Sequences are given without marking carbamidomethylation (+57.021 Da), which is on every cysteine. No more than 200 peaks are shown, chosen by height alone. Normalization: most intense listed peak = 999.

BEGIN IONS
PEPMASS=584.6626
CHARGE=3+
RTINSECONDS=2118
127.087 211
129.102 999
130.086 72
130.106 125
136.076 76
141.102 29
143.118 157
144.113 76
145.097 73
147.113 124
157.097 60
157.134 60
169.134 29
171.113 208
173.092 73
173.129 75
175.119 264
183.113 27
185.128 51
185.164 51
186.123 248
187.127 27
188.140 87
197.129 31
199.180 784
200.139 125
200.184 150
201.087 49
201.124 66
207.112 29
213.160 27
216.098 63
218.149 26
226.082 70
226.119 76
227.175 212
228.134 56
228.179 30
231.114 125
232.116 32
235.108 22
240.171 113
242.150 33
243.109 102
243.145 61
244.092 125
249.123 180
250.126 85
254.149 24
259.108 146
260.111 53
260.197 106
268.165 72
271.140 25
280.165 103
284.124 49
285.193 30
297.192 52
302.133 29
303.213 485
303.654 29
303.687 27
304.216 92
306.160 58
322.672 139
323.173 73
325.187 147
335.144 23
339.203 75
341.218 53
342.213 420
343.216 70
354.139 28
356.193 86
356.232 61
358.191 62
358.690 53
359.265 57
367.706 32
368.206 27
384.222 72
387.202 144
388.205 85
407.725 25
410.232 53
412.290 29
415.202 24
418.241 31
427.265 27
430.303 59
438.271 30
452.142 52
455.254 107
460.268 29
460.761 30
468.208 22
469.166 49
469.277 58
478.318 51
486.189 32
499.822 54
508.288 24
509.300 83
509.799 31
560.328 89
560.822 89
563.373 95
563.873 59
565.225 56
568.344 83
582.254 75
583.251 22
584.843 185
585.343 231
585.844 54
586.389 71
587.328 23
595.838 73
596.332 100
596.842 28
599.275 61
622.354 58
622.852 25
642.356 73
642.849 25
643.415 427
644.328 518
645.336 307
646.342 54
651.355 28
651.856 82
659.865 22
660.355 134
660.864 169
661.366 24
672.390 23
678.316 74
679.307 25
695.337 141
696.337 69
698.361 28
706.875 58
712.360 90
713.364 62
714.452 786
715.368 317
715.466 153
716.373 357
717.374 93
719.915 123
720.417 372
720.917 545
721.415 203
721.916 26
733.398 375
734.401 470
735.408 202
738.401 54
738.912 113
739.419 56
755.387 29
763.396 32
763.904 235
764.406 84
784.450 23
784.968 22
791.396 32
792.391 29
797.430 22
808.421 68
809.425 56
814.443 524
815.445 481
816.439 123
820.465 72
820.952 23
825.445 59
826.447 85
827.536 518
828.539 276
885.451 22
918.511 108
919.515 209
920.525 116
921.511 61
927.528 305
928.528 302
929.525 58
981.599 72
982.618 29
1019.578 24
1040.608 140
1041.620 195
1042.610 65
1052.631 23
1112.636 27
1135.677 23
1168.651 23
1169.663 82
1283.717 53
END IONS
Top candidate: LLNENGALIVAPEDKR, near certain
Chemical formula: C76H130N22O25; Calculated mass: 1750.9577 Da; Explained intensity: 29%; Bond coverage: 10 of 15
Peak assignments: 175.12 [y1+], 199.18 [a2+], 200.18 [a2+ isotope], 227.18 [b2+], 228.18 [b2+ isotope], 242.15 [int(GAL)], 243.11 [int(NGA)], 268.17 [int(VAP)], 303.21 [y2+], 304.22 [y2+ isotope], 322.67 [y5++], 323.17 [y5++ isotope], 341.22 [b3+], 356.19 [int(NGAL)], 358.19 [y6++], 358.69 [y6++ isotope], 407.73 [y7++], 418.24 [y3+], 455.25 [y8-H2O++], 644.33 [y5+], 645.34 [y5+ isotope], 646.34 [y5+ 2nd isotope], 695.34 [b7-NH3+], 696.34 [b7-NH3+ isotope], 712.36 [b7+], 713.36 [b7+ isotope], 715.37 [y6+], 763.40 [y14++], 808.42 [b8-NH3+], 809.43 [b8-NH3+ isotope], 814.44 [y7+], 815.45 [y7+ isotope], 825.45 [b8+], 921.51 [b9-NH3+], 927.53 [y8+], 928.53 [y8+ isotope], 929.53 [y8+ 2nd isotope], 1019.58 [b10-H2O+], 1040.61 [y9+]

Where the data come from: Sample source (organism): Burkholderia sp. H5.7(2011). Proteolysis was carried out with trypsin. Acquired on Q Exactive.